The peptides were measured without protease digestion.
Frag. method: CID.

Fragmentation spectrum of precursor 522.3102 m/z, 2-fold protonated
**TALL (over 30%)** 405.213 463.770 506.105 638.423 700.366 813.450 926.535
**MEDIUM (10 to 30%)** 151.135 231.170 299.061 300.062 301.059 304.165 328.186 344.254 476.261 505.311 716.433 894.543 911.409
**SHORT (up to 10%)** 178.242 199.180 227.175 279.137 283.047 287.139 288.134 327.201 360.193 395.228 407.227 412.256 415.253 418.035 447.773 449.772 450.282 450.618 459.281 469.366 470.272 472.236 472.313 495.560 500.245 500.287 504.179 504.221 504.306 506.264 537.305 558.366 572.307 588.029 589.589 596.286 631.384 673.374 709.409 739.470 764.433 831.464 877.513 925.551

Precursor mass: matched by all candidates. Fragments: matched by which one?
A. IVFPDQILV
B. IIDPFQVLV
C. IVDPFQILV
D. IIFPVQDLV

IVDPFQILV, listed as C.

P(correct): 0.99
Peak identities:
- b(8), 926.535
- b(7), 813.450
- b(6), 700.366
- y(3), 344.254
- y(6), 716.433
- y(2), 231.170
- b(3), 328.186
- b(5), 572.307
- y(4), 472.313
- b(4)-18, 407.227
- y(7), 831.464
Probably co-isolated: ILNALLTWV, charge 2, m/z 521.82; its peaks: b(2) 227.175, y(2) 304.165, y(3) 405.213, b(4) 412.256, y(5) 631.384, b(6) 638.423, b(7) 739.470, b(8) 925.551